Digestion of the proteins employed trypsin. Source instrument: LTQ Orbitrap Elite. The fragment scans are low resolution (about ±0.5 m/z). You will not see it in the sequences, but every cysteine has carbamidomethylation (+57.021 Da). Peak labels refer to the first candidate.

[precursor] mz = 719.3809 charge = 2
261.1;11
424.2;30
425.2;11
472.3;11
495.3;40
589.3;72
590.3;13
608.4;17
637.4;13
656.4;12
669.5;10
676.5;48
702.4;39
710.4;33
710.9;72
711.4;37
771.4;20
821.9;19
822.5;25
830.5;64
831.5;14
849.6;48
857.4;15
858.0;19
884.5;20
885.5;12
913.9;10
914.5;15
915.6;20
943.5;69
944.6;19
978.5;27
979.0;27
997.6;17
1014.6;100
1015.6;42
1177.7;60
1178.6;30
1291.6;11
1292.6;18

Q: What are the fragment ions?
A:
261.1: y2 +NK
424.2: y3 +Y
495.3: y4 +A
608.4: y5 +L
849.6: y7 +LQ
589.3: b5
702.4: b6 +L
830.5: b7 +Q
943.5: b8 +L
472.3: b8^2
1014.6: b9 +A
1177.7: b10 +Y
1291.6: b11 +N
997.6: b9-NH3
710.4: parent-H2O^2
425.2: y3+i
831.5: b7+i
944.6: b8+i
1015.6: b9+i
1178.6: b10+i

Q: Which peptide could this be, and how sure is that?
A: RMVSDLQLAYNK
P(correct): 99%

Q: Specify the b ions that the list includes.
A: b5, b6, b7, b8, b9, b10 and b11.

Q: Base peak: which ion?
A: m/z 1014.6 = b9; the first 9 residues (RMVSDLQLA), charge 1+.